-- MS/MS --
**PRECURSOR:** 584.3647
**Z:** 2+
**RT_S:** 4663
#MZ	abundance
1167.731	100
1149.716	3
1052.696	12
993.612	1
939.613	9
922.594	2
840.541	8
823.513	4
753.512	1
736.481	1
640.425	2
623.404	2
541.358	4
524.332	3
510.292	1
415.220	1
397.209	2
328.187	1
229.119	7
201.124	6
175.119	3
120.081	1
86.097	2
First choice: DIVSLVPRLR
Assignment confidence: 99%
Chemical formula: C52H94N16O14 | Theoretical neutral mass: 1166.7135 Da | Precursor mass error: +1.1 ppm | Share of listed intensity explained: 98% | From protein: Fatty acid CoA ligase Acsl3 (ACSL3, O95573) | Protein positions: 223-232 | Neutral mass: 1166.715 Da | Residues whose order the peaks leave open: P7-L9
Marked peaks: imm L/I (86.097); y1 (175.119); a2 (201.124); b2 (229.119); b3 (328.187); b4-H2O (397.209); b4 (415.220); b5-H2O (510.292); y4-NH3 (524.332); y4 (541.358); y5-NH3 (623.404); y5 (640.425); y6-NH3 (736.481); y6 (753.512); y7-NH3 (823.513); y7 (840.541); y8-NH3 (922.594); y8 (939.613); b9 (993.612); y9 (1052.696); prec (1167.731)

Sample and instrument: Sample source (organism): Homo sapiens. Sample details: extract: MHC class I immunoprecipitated peptides. The analysis was done without digesting the sample with a protease. The instrument in this experiment was orbitrap.